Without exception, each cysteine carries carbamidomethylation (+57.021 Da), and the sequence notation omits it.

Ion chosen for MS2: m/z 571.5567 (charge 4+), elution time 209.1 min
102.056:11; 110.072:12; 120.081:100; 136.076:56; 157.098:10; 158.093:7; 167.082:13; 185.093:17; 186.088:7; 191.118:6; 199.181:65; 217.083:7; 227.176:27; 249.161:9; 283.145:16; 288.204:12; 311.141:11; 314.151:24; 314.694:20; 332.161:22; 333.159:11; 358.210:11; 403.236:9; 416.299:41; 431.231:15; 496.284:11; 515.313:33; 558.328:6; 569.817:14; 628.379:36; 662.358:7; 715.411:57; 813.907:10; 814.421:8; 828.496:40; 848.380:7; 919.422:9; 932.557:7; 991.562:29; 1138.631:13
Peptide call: LLPSFVSSENAFYLSPDIRK (firm, 99%)
Chemical formula: C106H163N25O31 | Precursor error: +1.3 ppm | Backbone bonds with an ion: 10 of 19 | Order not shown by the fragments: P3-F5, S7-E9, N10-A11, P16-D17, I18-K20
Interpreted peaks:
102.056:11 [immonium E]; 110.072:12 [unknown]; 120.081:100 [immonium F]; 136.076:56 [immonium Y]; 157.098:10 [int(PS-CO)]; 158.093:7 [int(NA-CO)]; 167.082:13 [int(PS-H2O)]; 185.093:17 [int(PS)]; 186.088:7 [int(NA)]; 191.118:6 [unknown]; 199.181:65 [a2]; 217.083:7 [int(SE)]; 227.176:27 [b2]; 249.161:9 [unknown]; 283.145:16 [int(FY-CO)]; 288.204:12 [unknown]; 311.141:11 [int(FY)]; 314.151:24 [int(PSF-H2O)]; 314.694:20 [y5 2+]; 332.161:22 [int(PSF)]; 333.159:11 [int(NAF)]; 358.210:11 [y6 2+]; 403.236:9 [unknown]; 416.299:41 [y3]; 431.231:15 [int(PSFV)]; 496.284:11 [y8 2+]; 515.313:33 [unknown]; 558.328:6 [b5]; 569.817:14 [y9 2+]; 628.379:36 [y5]; 662.358:7 [y11 2+]; 715.411:57 [y6]; 813.907:10 [y14 2+]; 814.421:8 [unknown]; 828.496:40 [y7]; 848.380:7 [unknown]; 919.422:9 [unknown]; 932.557:7 [unknown]; 991.562:29 [y8]; 1138.631:13 [y9]

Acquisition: In terms of species, the sample is from Homo sapiens. Recorded for this sample: material: cells; extract: HLA class I bound peptides (immunoprecipitation); fraction: SCX fraction 3. MS/MS fragmentation: HCD.